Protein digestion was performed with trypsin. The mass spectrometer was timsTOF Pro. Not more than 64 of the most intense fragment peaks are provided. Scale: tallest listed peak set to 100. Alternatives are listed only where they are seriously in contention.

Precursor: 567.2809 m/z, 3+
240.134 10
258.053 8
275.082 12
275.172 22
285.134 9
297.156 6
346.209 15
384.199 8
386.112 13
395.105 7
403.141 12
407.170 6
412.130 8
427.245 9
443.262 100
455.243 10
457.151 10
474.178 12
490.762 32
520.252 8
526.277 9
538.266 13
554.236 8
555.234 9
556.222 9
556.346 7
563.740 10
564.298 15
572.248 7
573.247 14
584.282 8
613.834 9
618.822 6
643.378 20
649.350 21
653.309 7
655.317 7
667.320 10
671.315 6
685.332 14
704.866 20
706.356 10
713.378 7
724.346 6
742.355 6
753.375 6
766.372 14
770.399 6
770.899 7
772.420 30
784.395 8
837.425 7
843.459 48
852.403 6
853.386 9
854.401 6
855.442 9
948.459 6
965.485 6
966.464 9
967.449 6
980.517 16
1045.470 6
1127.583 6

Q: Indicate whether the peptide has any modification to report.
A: Yes. What should be reported: carbamidomethylation on C1.

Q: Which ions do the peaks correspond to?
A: 240.134 internal PAA, 258.053 b2-NH3, 275.082 b2, 275.172 y3, 285.134 internal FH, 297.156 internal PAAG, 346.209 y4, 386.112 b3-NH3, 403.141 b3, 443.262 y5, 455.243 internal AVFH, 457.151 b4-NH3, 474.178 b4, 490.762 y10++, 555.234 b5-H2O, 556.222 b5-NH3, 556.346 y6, 563.740 b10-H2O++, 564.298 y11++, 573.247 b5, 613.834 y12++, 643.378 y7, 649.350 y13++, 704.866 y14-NH3++, 713.378 y14++, 770.399 y15++, 770.899 y15++ 13C, 772.420 y8, 843.459 y9, 980.517 y10, 1127.583 y11

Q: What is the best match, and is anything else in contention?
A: C[Carbamidomethyl]NQAVFHAESIPAAGK, confident

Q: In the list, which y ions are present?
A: y3, y4, y5, y6, y7, y8, y9, y10, y11, y12, y13, y14 and y15.

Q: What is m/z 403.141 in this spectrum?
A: What appears at m/z 403.141 is b3, namely the first 3 residues (CNQ), charge 1+.

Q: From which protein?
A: LIM zinc-binding domain-containing protein (EDS130_LOCUS9496, A0A813Z8G7, Adineta ricciae), residues 49 to 64; it is shared, with other genes numbering 7.

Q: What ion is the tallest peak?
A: The signal at m/z 443.262 is annotated y5: the last 5 residues (PAAGK), charge 1+.